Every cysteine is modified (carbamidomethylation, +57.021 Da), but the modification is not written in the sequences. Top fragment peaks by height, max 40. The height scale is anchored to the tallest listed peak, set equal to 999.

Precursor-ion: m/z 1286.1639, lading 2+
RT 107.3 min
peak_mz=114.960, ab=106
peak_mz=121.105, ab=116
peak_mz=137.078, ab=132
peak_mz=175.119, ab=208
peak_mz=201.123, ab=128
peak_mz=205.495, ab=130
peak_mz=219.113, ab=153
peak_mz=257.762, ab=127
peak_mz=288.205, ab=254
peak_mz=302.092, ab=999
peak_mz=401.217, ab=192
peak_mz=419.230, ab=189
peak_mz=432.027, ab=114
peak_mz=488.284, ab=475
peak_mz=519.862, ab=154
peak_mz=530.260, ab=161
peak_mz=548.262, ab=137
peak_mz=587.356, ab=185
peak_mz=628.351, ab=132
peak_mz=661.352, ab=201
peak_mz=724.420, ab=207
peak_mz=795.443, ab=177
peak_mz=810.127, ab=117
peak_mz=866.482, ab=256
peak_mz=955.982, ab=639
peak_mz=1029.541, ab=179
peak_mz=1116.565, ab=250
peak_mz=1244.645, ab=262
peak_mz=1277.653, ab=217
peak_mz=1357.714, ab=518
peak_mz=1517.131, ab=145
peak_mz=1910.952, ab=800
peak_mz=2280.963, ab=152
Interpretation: FALSLEPNNEVLQSYAAHVAELR
Chance of being right: 0.98
Modifications: none
Precursor error: +0.1 ppm
Matched intensity: 67%
Bond coverage: 14 of 22
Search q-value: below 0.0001
Precursor neutral mass: 2570.313 Da
Residues the ladder does not order: F1-A2, L3-S4, L5-E6, P7-V11, A20-E21
Assignments: 175.119: y1, 288.205: y2, 488.284: y4, 587.356: y5, 724.420: y6, 795.443: y7, 866.482: y8, 1029.541: y9, 1116.565: y10, 1244.645: y11, 1357.714: y12, 1910.952: y17, 955.982: y17++, 219.113: b2, 419.230: b4, 661.352: b6, 401.217: b4-H2O, 1277.653: parent-NH3++, 201.123: internal LS

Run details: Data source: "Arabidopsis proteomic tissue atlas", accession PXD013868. This sample is of Arabidopsis thaliana origin. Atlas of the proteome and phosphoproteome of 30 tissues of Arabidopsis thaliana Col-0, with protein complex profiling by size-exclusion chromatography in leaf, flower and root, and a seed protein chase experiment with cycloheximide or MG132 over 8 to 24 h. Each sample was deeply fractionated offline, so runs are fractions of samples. Proteolytic enzyme: trypsin. Tandem mass spectra were obtained on Q Exactive HF by means of HCD fragmentation.